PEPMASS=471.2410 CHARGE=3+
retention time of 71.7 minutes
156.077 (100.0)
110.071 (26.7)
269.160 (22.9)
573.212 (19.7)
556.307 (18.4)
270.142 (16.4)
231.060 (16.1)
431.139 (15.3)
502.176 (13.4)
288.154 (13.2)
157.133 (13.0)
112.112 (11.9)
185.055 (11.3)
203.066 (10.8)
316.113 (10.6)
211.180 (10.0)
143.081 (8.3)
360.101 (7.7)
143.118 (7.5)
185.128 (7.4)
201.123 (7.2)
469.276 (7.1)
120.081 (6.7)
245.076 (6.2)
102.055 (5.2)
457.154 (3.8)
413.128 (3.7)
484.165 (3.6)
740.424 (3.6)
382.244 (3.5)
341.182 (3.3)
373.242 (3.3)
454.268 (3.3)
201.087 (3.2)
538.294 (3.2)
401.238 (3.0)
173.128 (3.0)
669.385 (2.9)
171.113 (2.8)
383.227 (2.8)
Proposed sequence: DDEAAAVALSSLIH, 0.99
PTMs: none | Share of listed intensity explained: 87% | Bond coverage: 12 of 13 | From protein: X-ray repair cross-complementing protein 5 (XRCC5, P13010) | Position in protein: 369-382 | Organism: Homo sapiens | Measured neutral mass: 1410.701 Da | Peptide ends: one end was not made by the enzyme
Fragment matches: 156.077 is y1, 110.071 is Imm-H, 269.160 is y2, 573.212 is b6, 556.307 is y5, 270.142 is internal LSS-H2O, 231.060 is b2, 431.139 is b4, 502.176 is b5, 288.154 is internal LSS, 157.133 is internal AL-CO, 203.066 is a2, 316.113 is internal DEA, 143.081 is internal AA, 360.101 is b3, 143.118 is internal AV-CO, 185.128 is internal AL, 201.123 is internal LS, 469.276 is y4, 245.076 is internal DE, 102.055 is Imm-E, 413.128 is b4-H2O, 484.165 is b5-H2O, 740.424 is y7, 382.244 is y3, 201.087 is internal EA, 538.294 is y5-H2O, 401.238 is internal LSSL, 173.128 is internal LS-CO, 669.385 is y6, 171.113 is internal AV

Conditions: Species sampled: Homo sapiens. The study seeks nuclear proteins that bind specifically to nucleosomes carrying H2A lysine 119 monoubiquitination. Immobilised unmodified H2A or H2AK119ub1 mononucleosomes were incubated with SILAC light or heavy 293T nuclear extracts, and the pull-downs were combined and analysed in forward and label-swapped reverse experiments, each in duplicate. The sample: strain: HEK293T; material: nuclear extract pull-down; extract: mononucleosome pull-down, in-gel digest; bait: H2AK119ub1 mononucleosome and unmodified H2A mononucleosome mixed. The proteins were cleaved with trypsin. Spectra from Q Exactive, fragmentation method HCD.